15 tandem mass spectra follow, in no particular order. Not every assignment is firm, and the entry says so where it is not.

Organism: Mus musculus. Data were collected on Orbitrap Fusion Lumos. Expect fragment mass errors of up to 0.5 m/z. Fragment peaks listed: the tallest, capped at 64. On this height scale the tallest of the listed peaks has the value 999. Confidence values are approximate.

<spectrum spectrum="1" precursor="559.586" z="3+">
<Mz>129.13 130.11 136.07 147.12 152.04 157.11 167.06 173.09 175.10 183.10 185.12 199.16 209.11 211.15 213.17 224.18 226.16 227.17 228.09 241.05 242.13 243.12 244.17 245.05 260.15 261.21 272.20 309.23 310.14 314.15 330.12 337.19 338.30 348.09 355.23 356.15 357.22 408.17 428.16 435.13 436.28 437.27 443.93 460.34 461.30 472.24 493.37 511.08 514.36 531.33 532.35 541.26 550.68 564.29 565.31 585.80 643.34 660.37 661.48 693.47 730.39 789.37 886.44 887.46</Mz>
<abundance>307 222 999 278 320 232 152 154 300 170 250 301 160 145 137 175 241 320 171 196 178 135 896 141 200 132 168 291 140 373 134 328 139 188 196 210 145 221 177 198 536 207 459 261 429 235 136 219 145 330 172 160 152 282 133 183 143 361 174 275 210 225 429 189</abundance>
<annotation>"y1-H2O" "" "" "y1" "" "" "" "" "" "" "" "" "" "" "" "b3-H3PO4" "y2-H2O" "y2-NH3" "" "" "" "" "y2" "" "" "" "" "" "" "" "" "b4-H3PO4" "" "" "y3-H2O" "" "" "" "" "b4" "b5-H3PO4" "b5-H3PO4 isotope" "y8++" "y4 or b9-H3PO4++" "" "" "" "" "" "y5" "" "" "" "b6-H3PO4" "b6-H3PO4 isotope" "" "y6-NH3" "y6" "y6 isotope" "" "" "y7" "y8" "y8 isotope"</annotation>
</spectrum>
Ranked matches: {"GS(ph)PIVQEPEEASEPK": "99%"}
Calculated mass: 1675.7342 Da; Intensity explained: 42%

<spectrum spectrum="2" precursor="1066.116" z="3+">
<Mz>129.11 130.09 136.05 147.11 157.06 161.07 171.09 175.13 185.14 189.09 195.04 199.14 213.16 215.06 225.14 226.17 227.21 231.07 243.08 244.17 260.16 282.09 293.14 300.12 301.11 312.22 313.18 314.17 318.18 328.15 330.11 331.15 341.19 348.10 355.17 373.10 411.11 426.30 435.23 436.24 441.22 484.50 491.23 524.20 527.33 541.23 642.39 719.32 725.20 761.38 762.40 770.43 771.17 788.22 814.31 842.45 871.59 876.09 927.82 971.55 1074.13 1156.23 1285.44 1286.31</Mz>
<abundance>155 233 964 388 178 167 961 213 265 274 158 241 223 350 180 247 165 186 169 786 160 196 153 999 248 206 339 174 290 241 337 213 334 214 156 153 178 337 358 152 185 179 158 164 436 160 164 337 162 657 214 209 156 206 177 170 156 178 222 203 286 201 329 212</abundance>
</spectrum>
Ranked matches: no peptide assigned

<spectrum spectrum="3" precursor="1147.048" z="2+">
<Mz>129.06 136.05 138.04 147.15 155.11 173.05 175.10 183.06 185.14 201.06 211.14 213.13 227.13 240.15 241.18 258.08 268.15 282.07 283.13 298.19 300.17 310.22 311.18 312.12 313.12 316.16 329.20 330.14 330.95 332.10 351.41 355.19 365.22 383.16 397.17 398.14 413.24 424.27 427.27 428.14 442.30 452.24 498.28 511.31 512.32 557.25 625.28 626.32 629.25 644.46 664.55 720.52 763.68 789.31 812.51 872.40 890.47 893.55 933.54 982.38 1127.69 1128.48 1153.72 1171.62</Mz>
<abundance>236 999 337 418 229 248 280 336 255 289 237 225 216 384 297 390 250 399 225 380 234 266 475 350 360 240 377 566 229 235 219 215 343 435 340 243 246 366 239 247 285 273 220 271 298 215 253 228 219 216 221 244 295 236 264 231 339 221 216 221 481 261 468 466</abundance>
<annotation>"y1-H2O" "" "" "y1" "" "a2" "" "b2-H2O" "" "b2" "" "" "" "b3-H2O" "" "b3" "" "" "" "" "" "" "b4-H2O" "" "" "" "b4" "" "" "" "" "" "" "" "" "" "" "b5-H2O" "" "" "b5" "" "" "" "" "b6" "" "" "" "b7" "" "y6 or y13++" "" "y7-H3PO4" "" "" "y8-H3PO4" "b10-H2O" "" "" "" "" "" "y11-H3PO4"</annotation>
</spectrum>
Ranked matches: {"EAGALDSLPGIPLATS(ph)SEDLEK": "55%", "EAGALDSLPGIPLATSS(ph)EDLEK": "25%", "EAGALDSLPGIPLAT(ph)SSEDLEK": "20%"}
Too few site-determining ions to place the modification firmly.

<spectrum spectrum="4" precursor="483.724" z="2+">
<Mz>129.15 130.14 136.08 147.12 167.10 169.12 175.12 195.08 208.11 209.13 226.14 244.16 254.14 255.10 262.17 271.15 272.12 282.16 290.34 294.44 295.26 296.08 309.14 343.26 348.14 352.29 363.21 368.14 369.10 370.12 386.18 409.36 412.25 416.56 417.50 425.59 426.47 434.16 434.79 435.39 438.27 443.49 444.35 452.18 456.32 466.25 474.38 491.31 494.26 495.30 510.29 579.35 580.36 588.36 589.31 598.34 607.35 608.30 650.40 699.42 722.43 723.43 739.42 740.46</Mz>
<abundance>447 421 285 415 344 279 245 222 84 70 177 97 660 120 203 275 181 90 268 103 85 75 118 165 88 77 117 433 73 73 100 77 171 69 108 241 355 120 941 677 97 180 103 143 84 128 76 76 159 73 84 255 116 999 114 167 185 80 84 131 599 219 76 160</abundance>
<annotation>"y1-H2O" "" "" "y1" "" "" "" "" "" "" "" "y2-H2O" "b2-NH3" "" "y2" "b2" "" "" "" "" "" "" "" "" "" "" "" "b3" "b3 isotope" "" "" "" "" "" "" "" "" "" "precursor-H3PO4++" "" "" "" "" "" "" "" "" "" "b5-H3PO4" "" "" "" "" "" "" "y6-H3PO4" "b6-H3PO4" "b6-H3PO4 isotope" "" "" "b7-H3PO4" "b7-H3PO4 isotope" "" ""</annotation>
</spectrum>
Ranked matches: {"NRPGS(ph)LDK": "99%"}
Calculated mass: 965.4332 Da; Intensity explained: 37%

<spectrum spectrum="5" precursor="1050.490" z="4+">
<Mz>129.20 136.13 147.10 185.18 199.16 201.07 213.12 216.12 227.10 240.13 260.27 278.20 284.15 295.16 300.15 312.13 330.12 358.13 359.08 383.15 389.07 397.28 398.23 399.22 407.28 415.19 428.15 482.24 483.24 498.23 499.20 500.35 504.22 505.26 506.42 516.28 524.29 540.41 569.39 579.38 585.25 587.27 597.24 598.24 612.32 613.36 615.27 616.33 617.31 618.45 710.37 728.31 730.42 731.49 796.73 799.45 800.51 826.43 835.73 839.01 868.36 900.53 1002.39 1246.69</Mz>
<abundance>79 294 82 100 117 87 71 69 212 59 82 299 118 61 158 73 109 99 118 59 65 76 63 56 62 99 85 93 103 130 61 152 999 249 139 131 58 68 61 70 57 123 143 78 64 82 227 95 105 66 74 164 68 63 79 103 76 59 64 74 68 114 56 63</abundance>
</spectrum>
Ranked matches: not identified

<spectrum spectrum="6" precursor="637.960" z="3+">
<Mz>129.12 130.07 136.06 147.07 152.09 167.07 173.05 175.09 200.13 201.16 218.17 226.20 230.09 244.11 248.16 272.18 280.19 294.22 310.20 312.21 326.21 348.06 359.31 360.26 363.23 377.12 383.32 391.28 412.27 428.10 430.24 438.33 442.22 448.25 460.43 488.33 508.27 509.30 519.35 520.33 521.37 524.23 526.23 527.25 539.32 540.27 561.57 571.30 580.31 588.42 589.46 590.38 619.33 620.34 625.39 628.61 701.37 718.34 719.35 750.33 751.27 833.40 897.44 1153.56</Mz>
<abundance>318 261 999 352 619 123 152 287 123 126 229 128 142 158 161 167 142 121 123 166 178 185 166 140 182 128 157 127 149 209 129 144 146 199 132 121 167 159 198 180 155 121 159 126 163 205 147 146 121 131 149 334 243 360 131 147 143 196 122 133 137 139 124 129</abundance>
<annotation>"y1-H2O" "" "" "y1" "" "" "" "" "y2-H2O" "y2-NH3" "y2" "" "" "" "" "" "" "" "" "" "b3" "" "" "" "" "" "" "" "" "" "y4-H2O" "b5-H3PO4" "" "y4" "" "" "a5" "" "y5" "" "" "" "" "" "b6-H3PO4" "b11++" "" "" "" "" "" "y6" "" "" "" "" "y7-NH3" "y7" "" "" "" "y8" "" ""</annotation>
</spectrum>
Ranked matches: {"TGS(ph)PLTVATGNDQAATEAK": "70%", "T(ph)GSPLTVATGNDQAATEAK": "15%", "TGSPLTVAT(ph)GNDQAATEAK": "5%", "TGSPLT(ph)VATGNDQAATEAK": "5%"}
Too few site-determining ions to place the modification firmly.

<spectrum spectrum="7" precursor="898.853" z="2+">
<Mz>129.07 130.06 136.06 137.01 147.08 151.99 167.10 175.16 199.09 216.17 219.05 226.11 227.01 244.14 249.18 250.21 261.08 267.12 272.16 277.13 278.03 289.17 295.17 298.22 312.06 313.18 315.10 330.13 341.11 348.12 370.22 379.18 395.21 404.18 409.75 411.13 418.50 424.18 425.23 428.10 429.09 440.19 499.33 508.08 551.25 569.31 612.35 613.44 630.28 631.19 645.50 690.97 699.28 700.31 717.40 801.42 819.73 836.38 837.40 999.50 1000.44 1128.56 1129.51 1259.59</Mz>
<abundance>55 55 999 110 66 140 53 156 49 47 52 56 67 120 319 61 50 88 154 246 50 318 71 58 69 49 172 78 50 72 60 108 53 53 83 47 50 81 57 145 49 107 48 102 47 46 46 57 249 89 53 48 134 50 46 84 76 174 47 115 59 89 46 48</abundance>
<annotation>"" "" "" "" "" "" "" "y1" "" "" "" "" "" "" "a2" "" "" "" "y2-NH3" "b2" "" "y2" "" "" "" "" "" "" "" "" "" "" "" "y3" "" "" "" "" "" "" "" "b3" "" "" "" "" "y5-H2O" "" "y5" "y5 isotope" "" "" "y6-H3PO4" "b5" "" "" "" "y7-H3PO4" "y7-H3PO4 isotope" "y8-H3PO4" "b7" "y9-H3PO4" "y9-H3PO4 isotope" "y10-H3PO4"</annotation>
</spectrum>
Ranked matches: {"YLYMEYHS(ph)PEDNR": "99%"}
Calculated mass: 1795.6913 Da; Intensity explained: 38%

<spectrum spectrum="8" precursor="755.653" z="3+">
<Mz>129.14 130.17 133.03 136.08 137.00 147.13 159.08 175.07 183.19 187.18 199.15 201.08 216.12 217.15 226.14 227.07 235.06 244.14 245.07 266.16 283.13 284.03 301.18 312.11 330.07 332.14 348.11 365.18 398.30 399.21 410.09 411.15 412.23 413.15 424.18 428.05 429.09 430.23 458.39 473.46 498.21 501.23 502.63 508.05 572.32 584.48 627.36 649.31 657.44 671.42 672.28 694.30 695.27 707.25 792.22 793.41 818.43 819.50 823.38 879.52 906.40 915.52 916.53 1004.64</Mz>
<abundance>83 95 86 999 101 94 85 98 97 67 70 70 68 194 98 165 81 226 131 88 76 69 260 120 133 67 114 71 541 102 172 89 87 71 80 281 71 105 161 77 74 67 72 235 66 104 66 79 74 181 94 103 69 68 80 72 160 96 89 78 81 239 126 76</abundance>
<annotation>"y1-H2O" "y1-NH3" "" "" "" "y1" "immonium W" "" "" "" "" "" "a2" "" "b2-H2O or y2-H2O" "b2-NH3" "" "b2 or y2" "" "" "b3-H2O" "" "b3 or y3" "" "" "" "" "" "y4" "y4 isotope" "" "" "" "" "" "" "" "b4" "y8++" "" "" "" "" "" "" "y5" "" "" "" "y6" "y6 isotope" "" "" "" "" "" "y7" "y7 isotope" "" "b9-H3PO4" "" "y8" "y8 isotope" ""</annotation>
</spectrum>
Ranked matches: {"DQGEPVS(ph)PSEDEPFSWPGPK": "95%"}
Calculated mass: 2263.9311 Da; Intensity explained: 40%

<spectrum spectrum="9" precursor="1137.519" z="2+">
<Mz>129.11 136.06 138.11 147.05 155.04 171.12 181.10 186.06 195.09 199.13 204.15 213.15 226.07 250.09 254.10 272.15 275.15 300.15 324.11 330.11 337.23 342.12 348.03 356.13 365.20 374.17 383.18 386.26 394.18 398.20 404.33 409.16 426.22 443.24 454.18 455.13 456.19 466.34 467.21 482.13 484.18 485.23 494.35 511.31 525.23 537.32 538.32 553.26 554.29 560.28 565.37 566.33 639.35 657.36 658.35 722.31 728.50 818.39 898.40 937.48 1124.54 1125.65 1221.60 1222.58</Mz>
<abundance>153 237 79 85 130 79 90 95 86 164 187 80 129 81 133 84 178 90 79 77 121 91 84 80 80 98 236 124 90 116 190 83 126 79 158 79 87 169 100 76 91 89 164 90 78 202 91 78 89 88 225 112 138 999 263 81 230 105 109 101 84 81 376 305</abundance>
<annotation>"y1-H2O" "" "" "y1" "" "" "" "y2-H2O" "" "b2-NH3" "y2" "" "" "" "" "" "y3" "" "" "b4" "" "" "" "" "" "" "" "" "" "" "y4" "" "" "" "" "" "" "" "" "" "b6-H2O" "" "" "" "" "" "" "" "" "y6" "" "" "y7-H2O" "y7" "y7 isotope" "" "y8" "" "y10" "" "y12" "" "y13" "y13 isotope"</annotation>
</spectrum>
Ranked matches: {"SQGGGDSVS(ph)PTPPEGLAPGVEAGK": "60%", "SQGGGDSVSPT(ph)PPEGLAPGVEAGK": "20%", "SQGGGDS(ph)VSPTPPEGLAPGVEAGK": "5%"}
Too few site-determining ions to place the modification firmly.

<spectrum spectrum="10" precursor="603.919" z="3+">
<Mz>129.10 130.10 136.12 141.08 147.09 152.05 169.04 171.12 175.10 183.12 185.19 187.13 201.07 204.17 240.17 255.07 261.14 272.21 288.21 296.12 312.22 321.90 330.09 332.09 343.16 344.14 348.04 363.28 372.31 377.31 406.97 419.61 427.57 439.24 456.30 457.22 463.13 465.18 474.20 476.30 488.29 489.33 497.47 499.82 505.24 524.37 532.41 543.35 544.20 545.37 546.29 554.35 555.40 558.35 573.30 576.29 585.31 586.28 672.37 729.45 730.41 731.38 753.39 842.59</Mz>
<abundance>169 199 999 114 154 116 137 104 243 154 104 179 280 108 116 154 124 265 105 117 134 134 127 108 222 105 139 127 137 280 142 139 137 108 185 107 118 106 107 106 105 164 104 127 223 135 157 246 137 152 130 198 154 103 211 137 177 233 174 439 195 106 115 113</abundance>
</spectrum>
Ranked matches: no reliable match

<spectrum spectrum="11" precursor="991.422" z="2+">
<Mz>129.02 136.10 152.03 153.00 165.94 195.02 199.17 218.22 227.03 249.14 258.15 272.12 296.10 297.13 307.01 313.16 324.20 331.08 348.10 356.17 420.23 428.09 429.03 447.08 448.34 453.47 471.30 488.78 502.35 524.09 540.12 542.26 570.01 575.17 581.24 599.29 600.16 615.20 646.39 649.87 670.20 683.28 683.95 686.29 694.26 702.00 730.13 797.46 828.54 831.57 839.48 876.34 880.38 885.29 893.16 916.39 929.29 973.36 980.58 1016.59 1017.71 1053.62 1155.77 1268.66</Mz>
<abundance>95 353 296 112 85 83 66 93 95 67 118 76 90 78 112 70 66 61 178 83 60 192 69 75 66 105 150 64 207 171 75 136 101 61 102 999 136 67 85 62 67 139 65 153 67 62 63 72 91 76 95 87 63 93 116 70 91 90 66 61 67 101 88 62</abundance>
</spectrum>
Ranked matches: unassigned

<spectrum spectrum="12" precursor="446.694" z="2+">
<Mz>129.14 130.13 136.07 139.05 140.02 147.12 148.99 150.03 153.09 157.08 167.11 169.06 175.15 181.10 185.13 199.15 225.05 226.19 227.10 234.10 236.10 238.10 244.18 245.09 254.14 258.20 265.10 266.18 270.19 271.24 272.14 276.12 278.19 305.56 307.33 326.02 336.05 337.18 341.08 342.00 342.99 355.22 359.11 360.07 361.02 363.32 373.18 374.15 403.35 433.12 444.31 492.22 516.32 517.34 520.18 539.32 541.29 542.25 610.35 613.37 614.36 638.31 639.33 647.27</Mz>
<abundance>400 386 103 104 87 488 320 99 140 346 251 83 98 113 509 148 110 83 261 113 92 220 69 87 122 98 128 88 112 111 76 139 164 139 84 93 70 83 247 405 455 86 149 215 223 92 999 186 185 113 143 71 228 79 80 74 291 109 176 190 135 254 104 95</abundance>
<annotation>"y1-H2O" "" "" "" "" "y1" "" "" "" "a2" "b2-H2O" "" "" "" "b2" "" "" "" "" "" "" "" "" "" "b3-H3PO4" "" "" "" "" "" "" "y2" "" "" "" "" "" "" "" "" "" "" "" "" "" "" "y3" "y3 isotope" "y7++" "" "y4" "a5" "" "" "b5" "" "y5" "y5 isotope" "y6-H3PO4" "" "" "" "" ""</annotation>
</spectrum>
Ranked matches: {"SPS(ph)PAPEK": "90%", "S(ph)PSPAPEK": "5%"}
Too few site-determining ions to place the modification firmly.
Calculated mass: 891.3739 Da; Intensity explained: 39%

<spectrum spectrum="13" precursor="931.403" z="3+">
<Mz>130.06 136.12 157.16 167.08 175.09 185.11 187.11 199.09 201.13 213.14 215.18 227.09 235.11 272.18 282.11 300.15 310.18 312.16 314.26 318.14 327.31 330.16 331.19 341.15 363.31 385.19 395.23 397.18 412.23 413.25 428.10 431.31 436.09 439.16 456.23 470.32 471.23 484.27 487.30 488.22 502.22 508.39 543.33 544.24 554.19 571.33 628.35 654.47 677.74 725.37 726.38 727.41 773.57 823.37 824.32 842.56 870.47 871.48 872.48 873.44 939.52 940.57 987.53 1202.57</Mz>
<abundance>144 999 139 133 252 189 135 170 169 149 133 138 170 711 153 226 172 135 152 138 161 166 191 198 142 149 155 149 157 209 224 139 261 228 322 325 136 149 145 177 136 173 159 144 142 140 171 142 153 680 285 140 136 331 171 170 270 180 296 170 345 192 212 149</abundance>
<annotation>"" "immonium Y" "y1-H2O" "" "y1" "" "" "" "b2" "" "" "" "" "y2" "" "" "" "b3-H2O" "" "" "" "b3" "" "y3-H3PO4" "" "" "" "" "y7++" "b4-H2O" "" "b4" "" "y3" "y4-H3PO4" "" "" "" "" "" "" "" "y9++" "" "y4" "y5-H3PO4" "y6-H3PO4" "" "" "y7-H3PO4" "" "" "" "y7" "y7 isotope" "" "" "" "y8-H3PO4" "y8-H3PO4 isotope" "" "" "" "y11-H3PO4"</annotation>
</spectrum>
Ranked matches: {"ISETLAGIYDDNSLSQDFPGDDS(ph)PR": "99%"}
Calculated mass: 2791.1862 Da; Intensity explained: 46%

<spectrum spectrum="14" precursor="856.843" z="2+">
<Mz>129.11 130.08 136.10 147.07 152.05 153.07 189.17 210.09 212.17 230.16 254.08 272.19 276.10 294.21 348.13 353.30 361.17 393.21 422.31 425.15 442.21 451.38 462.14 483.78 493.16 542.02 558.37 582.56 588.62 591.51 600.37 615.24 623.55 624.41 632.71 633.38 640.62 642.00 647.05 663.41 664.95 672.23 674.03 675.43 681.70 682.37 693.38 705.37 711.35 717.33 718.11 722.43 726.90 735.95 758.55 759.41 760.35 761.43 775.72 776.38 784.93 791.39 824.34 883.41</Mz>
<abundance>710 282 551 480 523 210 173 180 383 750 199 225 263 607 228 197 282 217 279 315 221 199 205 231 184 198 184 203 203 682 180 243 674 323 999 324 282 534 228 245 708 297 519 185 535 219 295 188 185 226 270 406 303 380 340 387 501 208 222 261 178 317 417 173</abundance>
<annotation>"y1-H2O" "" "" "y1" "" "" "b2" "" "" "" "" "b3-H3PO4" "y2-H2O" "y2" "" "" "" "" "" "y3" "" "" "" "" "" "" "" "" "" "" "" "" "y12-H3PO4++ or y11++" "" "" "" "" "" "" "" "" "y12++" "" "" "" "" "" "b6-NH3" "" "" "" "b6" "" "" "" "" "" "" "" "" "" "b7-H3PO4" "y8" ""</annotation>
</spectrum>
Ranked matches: {"TST(ph)PVRS(ph)PGGSTMM(ox)K": "60%", "TS(ph)TPVRS(ph)PGGSTMM(ox)K": "15%", "T(ph)STPVRS(ph)PGGSTMM(ox)K": "15%"}
Too few site-determining ions to place the modification firmly.

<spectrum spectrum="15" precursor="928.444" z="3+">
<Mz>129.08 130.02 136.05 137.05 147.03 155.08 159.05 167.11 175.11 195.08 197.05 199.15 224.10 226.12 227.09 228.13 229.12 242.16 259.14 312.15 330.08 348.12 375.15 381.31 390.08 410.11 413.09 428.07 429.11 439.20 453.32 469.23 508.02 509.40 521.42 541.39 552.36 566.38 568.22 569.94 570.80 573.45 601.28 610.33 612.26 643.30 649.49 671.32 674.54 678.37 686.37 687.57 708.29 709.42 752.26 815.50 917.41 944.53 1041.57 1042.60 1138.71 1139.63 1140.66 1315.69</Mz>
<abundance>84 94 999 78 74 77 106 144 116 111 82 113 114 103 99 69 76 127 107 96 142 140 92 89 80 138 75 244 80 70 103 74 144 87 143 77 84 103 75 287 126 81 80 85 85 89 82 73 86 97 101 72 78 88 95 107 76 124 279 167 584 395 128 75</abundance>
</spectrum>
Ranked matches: unassigned